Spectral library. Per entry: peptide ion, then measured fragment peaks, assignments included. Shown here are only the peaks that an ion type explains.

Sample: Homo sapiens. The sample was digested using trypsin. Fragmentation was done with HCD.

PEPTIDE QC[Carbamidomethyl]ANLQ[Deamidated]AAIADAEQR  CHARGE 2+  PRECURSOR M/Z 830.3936
mass=101.071;height=9 = a1
mass=175.119;height=16 = y1
mass=271.086;height=12 = b2-H2O
mass=272.070;height=33 = b2-NH3
mass=289.097;height=21 = b2
mass=303.178;height=26 = y2
mass=342.124;height=7 = b3-H2O
mass=343.108;height=20 = b3-NH3
mass=360.134;height=14 = b3
mass=456.166;height=12 = b4-H2O
mass=457.150;height=33 = b4-NH3
mass=474.177;height=8 = b4
mass=503.258;height=54 = y4
mass=569.250;height=9 = b5-H2O
mass=570.234;height=48 = b5-NH3
mass=618.285;height=20 = y5
mass=689.321;height=57 = y6
mass=698.292;height=9 = b6-H2O
mass=699.279;height=11 = b6-NH3
mass=770.314;height=7 = b7-NH3
mass=802.406;height=46 = y7
mass=821.387;height=55 = precursor-H2O(2+)
mass=821.888;height=63 = precursor-H2O(2+)+i
mass=873.443;height=63 = y8
mass=944.481;height=100 = y9
mass=1055.514;height=10 = y10-H2O
mass=1073.523;height=92 = y10
mass=1186.607;height=30 = y11
mass=1300.653;height=31 = y12
mass=1371.688;height=40 = y13
Confidence: high

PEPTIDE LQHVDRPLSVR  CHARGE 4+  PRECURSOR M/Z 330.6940
mass=110.071;height=7 = H immonium
mass=158.093;height=5 = y1-NH3
mass=175.119;height=27 = y1
mass=286.182;height=6 = y5(2+)
mass=360.208;height=22 = y9(3+)
mass=361.219;height=18 = y3
mass=364.232;height=31 = y6(2+)
mass=371.205;height=5 = internal VDR
mass=421.746;height=40 = y7(2+)
mass=471.280;height=100 = y8(2+)
mass=474.303;height=8 = y4
mass=539.809;height=12 = y9(2+)
mass=571.356;height=27 = y5
Confidence: high

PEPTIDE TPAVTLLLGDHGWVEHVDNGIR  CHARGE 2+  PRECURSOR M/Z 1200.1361
mass=175.120;height=18 = y1
mass=268.168;height=16 = internal PAV
mass=270.147;height=27 = b3
mass=345.227;height=16 = y3
mass=351.206;height=20 = b4-H2O
mass=369.216;height=29 = b4
mass=452.254;height=17 = b5-H2O
mass=459.271;height=100 = y4
mass=470.265;height=16 = b5
mass=565.339;height=33 = b6-H2O
mass=574.299;height=28 = y5
mass=583.350;height=33 = b6
mass=595.387;height=14 = internal PAVTLL
mass=673.370;height=18 = y6
mass=678.423;height=28 = b7-H2O
mass=696.435;height=42 = b7
mass=809.517;height=16 = b8
mass=810.422;height=41 = y7
mass=939.473;height=28 = y8
mass=981.567;height=19 = b10
mass=1016.033;height=18 = y18(2+)
mass=1038.537;height=23 = y9
mass=1118.634;height=19 = b11
mass=1191.134;height=41 = precursor-H2O(2+)
mass=1191.632;height=99 = precursor-NH3(2+)
mass=1224.624;height=14 = y10
mass=1281.646;height=48 = y11
mass=1418.705;height=73 = y12
mass=1533.732;height=17 = y13
mass=1590.760;height=71 = y14
mass=1703.836;height=37 = y15
mass=1816.922;height=17 = y16
Confidence: high